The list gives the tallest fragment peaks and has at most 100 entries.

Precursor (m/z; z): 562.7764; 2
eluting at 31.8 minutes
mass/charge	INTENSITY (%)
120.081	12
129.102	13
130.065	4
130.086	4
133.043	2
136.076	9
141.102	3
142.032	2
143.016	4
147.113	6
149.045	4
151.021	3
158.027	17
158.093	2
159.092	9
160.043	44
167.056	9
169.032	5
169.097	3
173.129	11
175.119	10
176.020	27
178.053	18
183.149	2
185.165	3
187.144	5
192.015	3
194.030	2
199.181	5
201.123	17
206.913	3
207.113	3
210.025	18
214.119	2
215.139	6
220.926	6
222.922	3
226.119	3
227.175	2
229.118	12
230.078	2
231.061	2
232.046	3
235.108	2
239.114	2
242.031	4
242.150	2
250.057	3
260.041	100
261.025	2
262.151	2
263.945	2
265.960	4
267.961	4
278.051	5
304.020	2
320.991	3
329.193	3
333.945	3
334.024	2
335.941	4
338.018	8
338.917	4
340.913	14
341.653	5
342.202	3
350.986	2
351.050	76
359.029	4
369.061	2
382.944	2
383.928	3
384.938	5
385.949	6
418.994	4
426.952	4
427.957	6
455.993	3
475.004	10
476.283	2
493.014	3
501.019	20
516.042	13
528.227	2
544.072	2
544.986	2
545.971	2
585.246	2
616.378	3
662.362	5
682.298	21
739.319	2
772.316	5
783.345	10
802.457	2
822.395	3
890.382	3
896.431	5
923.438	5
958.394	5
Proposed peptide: DLLTPC(+57.02)YSR [90%]
Mods: carbamidomethylation on C6
Molecular formula: C48H77N13O16S
Monoisotopic mass: 1123.5332 Da
Error: +4.5 ppm
Intensity explained: 13%
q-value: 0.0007
Residues the ladder does not order: D1-L2, C6-Y7
Matched peaks:
y1 175.119
y2 262.151
y4 585.246
y5 682.298
y5++ 341.653
y6 783.345
y7 896.431
b2 229.118
b3 342.202
y1-NH3 158.093
a2 201.123
immonium C(cam) 133.043
immonium Y 136.076

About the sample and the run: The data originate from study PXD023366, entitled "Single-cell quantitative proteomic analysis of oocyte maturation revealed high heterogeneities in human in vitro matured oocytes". Source species: Homo sapiens. Experimental condition: material: oocyte (single cell); time: metaphase II; treatment: in vitro maturation. The proteins had been digested by trypsin. Spectra from Q Exactive HF, fragmentation method HCD.